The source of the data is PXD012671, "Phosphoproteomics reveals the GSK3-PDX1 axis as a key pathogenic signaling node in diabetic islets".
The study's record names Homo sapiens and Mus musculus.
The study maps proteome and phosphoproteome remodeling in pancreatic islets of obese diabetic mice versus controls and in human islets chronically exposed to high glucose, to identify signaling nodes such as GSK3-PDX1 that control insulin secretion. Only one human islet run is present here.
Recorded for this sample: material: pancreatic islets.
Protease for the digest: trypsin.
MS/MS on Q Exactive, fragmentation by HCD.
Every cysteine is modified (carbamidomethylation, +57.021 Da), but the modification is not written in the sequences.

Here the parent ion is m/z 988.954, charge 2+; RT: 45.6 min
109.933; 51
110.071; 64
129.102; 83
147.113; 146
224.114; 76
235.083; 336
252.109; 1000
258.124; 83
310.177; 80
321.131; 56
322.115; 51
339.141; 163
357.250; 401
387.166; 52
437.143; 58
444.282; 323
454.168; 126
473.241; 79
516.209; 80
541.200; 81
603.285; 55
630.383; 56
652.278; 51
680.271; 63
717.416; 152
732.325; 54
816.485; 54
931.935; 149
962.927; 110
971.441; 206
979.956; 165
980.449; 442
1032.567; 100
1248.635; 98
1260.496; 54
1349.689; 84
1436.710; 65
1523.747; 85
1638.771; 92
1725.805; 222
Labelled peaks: 147.113 y(1); 357.250 y(3); 444.282 y(4); 630.383 y(6); 717.416 y(7); 816.485 y(8); 1032.567 y(10); 1248.635 y(12); 1349.689 y(13); 1436.710 y(14); 1523.747 y(15); 1638.771 y(16); 1725.805 y(17); 931.935 y(18)++; 252.109 b(2); 339.141 b(3); 454.168 b(4); 541.200 b(5); 1260.496 b(12); 129.102 y(1)-H2O; 235.083 b(2)-NH3; 321.131 b(3)-H2O; 322.115 b(3)-NH3; 437.143 b(4)-NH3; 224.114 a(2); 979.956 parent-H2O++; 980.449 parent-NH3++; 110.071 H immonium
Suggested sequence: NHSDSSTSESEVSSVSPLK [99%]
Modifications: none; Backbone bonds with an ion: 14 of 18; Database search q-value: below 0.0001; Protein: Serine/threonine-protein phosphatase 4 regulatory subunit 2 (PPP4R2, Q9NY27); Measured neutral mass: 1975.893 Da; Residues the ladder does not order: S8-E9, S10-E11, S14-V15, P17-L18